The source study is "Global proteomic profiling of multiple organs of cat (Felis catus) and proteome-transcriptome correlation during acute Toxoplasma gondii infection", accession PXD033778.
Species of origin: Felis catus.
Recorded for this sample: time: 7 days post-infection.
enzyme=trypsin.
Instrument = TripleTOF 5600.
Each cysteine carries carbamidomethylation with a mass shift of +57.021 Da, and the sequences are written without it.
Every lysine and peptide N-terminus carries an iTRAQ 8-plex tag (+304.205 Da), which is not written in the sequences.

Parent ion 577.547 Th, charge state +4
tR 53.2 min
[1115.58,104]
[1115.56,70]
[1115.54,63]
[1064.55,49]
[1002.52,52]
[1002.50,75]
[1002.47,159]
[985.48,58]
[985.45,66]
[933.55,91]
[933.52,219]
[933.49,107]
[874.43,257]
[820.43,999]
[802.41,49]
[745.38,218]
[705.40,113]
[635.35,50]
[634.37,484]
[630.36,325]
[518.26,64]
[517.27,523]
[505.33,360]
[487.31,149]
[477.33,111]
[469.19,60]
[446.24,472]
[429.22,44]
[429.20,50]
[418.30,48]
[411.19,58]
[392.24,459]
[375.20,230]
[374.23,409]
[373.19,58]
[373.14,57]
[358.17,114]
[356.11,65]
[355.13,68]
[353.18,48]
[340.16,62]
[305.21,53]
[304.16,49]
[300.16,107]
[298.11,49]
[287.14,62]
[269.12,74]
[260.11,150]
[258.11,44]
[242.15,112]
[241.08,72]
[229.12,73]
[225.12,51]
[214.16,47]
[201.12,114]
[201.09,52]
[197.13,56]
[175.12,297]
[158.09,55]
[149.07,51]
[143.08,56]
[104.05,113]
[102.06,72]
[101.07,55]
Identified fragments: 175.12 (y1); 304.16 (y2); 375.20 (y3); 446.24 (y4); 517.27 (y5); 630.36 (y6); 745.38 (y7); 373.19 (y7 2+); 874.43 (y8); 1002.50 (y9); 1115.56 (y10); 392.24 (b1); 505.33 (b2); 634.37 (b3); 705.40 (b4); 820.43 (b5); 933.52 (b6); 1064.55 (b7); 158.09 (y1-NH3); 287.14 (y2-NH3); 358.17 (y3-NH3); 429.20 (y4-NH3); 985.45 (y9-NH3); 487.31 (b2-H2O); 802.41 (b5-H2O); 477.33 (a2); 143.08 (AA internal); 201.09 (EA internal); 201.12 (DL-CO internal); 214.16 (QL-CO internal); 229.12 (DL internal); 242.15 (QL internal); 258.11 (QE internal); 260.11 (MQ internal); 300.16 (ADL internal); 102.06 (immonium E); 104.05 (immonium M); 305.21 (cleaved tag)
Suggested sequence: SLEADLMQLQEDLAAAER (confidence 99%)
Formula: C90[13C]7H163N26[15N]O35S; Monoisotopic mass: 2306.1731 Da; Species: Felis catus; Observed mass: 2306.159 Da; Order taken from the database: none